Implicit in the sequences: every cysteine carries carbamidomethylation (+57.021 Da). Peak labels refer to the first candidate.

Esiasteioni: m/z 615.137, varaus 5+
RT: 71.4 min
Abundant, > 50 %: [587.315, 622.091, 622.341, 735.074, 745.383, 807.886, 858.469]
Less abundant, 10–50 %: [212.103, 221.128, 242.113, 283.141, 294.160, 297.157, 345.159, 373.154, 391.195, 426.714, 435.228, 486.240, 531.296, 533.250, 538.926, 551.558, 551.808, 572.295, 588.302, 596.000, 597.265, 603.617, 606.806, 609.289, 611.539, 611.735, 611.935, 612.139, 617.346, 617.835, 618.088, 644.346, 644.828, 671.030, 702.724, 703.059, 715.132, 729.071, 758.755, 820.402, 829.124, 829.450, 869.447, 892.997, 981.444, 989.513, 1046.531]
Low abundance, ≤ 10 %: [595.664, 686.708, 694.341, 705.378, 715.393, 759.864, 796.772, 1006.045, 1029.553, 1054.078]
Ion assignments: 705.38 = y6 | 820.40 = y7 | 531.30 = y9++ | 644.35 = y11++ | 702.72 = y18+++ | 735.07 = y19+++ | 758.76 = y20+++ | 796.77 = y21+++ | 829.12 = y22+++ | 587.32 = b5 | 294.16 = b5++ | 869.45 = b8 | 435.23 = b8++ | 893.00 = b16++ | 595.66 = b16+++ | 1006.05 = b18++ | 671.03 = b18+++ | 391.20 = b7-NH3++ | 426.71 = b8-NH3++ | 1046.53 = b10-NH3 | 1054.08 = b19-NH3++ | 611.54 = parent-H2O^5 | 611.74 = parent-NH3^5 | 283.14 = int PNA | 596.00 = b16+++ isotope | 611.94 = parent-NH3^5 isotope | 612.14 = parent-NH3^5 2nd isotope | 703.06 = y18+++ isotope
Top hit: SKKQDPNAPPQNRIPLPELKDSDKLDK (probable)
Explained intensity: 39%
Bond coverage: 9 of 26
From protein: Transcription initiation factor TFIID subunit 5 (TAF5, Q15542)
Position in protein: 414-440
Precursor neutral mass: 3070.649 Da
Another precursor seems to contribute: SPGMLEPLGSSR (2+), giving 242.11 = b3 | 373.15 = b4 | 486.24 = b5 | 745.38 = y7 | 858.47 = y8 | 989.51 = y9

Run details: The sample was prepared from Homo sapiens. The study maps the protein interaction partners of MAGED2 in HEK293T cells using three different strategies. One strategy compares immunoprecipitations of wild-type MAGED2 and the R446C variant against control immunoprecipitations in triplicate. Recorded for this sample: strain: HEK293T; material: cells. The digestion used trypsin. The fragments were produced by HCD.